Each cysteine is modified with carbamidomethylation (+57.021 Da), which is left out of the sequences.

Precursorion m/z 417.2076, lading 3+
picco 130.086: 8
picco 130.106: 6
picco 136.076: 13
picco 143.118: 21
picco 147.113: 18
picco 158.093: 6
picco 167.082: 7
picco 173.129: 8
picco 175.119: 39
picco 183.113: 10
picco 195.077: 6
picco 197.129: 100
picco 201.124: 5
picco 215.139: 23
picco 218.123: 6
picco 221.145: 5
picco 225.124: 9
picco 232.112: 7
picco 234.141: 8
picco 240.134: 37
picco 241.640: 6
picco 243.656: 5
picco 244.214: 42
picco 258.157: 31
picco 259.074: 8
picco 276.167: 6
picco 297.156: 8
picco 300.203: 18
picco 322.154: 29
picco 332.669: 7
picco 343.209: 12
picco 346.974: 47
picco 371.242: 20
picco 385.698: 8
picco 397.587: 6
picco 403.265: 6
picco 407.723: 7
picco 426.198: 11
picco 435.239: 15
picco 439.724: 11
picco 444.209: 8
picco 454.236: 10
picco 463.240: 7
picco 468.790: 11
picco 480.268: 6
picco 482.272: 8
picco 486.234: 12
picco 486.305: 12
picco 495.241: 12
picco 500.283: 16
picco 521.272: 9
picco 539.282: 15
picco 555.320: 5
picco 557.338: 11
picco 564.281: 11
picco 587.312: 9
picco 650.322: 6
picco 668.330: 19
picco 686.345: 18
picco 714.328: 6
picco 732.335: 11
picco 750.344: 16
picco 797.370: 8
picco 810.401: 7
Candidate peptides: {"EIEKGEEIM(ox)R": 0.99}
PTMs: oxidation on M9
Formula: C51H88N14O20S
Share of listed intensity explained: 37%
Observed mass: 1248.601 Da
Assigned peaks: [(175.119, "y1"), (258.157, "y2-CH4SO"), (322.154, "y2"), (215.139, "a2"), (371.242, "y3-CH4SO"), (668.330, "b6-H2O"), (686.345, "y6-CH4SO"), (750.344, "y6"), (500.283, "y4-CH4SO"), (435.239, "y3"), (539.282, "b5-H2O"), (495.241, "y8-H2O 2+"), (439.724, "y7 2+"), (564.281, "y4"), (732.335, "y6-H2O"), (225.124, "b2-H2O"), (444.209, "internal EKGE"), (797.370, "b7-H2O"), (407.723, "y7-CH4SO 2+"), (158.093, "y1-NH3"), (218.123, "y3 2+")]

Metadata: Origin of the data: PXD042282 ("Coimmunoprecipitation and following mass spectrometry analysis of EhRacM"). Material from Entamoeba histolytica HM-1:IMSS was analysed. DSP crosslinking, anti-HA agarose immunoprecipitation, HA-peptide elution; SP3 cleanup, reduction/alkylation, on-bead trypsin digestion; nanoLC C18 reverse-phase, Orbitrap Fusion Lumos DDA with HCD; Mascot/Scaffold search. The proteins were cleaved with trypsin. Spectra were acquired on Orbitrap Fusion Lumos.